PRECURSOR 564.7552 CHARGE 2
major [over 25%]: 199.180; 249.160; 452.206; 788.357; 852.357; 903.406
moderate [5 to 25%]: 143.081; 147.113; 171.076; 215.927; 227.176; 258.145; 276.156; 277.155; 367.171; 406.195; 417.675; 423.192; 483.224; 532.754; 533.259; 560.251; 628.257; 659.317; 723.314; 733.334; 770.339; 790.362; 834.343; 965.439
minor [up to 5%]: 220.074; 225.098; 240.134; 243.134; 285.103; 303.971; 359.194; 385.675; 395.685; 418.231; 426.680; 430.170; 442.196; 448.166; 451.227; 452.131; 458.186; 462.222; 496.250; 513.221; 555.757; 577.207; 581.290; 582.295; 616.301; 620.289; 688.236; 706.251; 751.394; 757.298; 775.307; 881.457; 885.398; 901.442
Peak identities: 147.113 -> y1, 276.156 -> y2, 423.192 -> y3, 560.251 -> y4, 723.314 -> y5, 852.357 -> y6, 426.680 -> y6++, 965.439 -> y7, 483.224 -> y7++, 277.155 -> b2, 406.195 -> b3, 258.145 -> y2-H2O, 359.194 -> y3-CH4SO, 496.250 -> y4-CH4SO, 659.317 -> y5-CH4SO, 788.357 -> y6-CH4SO, 834.343 -> y6-H2O, 417.675 -> y6-H2O++, 901.442 -> y7-CH4SO, 451.227 -> y7-CH4SO++, 249.160 -> a2, 532.754 -> p-CH4SO++, 243.134 -> internal IE, 285.103 -> internal HM(ox), 430.170 -> internal EYH, 448.166 -> internal YHM(ox), 577.207 -> internal EYHM(ox), 533.259 -> p-CH4SO++ M+1
Peptide matches: {"YIEYHM(ox)EK": "99%"}
Modified residues: oxidation on M6 | Formula: C51H73N11O16S | Calculated mass: 1127.4957 Da | Share of listed intensity explained: 52% | Bonds covered: 7 of 7 | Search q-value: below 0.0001 | Protein: Arsenite methyltransferase (AS3MT, A0A3Q1N140) | Taxon: Bos taurus | Residues the ladder does not order: none

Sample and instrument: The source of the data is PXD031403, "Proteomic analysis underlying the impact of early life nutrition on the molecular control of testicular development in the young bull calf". Source species: Bos taurus. The sample: material: testes parenchyma. Enzyme used for proteolysis: trypsin. Instrument: Q Exactive (fragmentation by HCD).